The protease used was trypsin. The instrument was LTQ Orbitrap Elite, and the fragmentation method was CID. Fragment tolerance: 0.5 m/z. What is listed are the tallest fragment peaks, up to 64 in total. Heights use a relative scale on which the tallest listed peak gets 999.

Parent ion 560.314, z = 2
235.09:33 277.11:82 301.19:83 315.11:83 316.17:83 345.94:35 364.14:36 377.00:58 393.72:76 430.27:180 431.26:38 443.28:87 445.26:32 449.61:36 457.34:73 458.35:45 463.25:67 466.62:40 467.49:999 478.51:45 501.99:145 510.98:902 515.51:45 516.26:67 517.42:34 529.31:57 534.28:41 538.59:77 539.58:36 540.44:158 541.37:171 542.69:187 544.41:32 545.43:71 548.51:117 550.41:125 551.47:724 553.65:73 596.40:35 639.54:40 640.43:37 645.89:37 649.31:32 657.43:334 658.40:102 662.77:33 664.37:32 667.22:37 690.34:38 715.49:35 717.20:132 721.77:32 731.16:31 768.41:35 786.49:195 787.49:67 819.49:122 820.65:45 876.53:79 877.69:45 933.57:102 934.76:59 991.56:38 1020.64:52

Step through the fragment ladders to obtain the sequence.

The precursor at m/z 560.314, charge 2+, has a neutral mass of 1118.613 Da.

Reading the y ions from the C-terminus, with water plus a proton (19.018) as the start:
y? 301.19: +282.17 = an unread stretch
y? 457.34: +156.15 = R
y? 657.43: +200.09 = tentatively A + E, or C + P, or L/I + S, or T + V, order unknown
y? 786.49: +129.06 = E
y? 933.57: +147.08 = F
y? 1020.64: +87.07 = S
From the last y ion up to MH+: 98.98 = V

From the N-terminus, the b series, with one proton (1.007) as its origin:
b? 463.25: +462.24 = an unread stretch
b? 819.49: +356.24 = an unread stretch
b? 876.53: +57.04 = G
Gap from the last b ion to MH+ - H2O: 225.08 = tentatively K/Q + P, order unknown

From these steps alone: VSFE[200.09 Da]RG[225.08 Da].

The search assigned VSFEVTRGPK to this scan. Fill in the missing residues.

VT accounts for the 200.09 gap (calc. 200.116).
PK accounts for the 225.08 gap (calc. 225.148).
Calculated mass 1118.608 Da; observed 1118.613 Da.

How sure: 99%
Marked peaks: 301.19 y3, 457.34 y4, 657.43 y6, 786.49 y7, 393.72 y7(2+), 933.57 y8, 467.49 y8(2+), 1020.64 y9, 510.98 y9(2+), 463.25 b4, 819.49 b7, 876.53 b8, 540.44 y5-H2O, 541.37 y5-NH3, 768.41 y7-H2O, 501.99 y9-H2O(2+), 316.17 b3-H2O, 445.26 b4-H2O, 544.41 b5-H2O, 551.47 parent-H2O(2+), 658.40 y6 M+1, 787.49 y7 M+1, 820.65 b7 M+1, 877.69 b8 M+1, 934.76 y8 M+1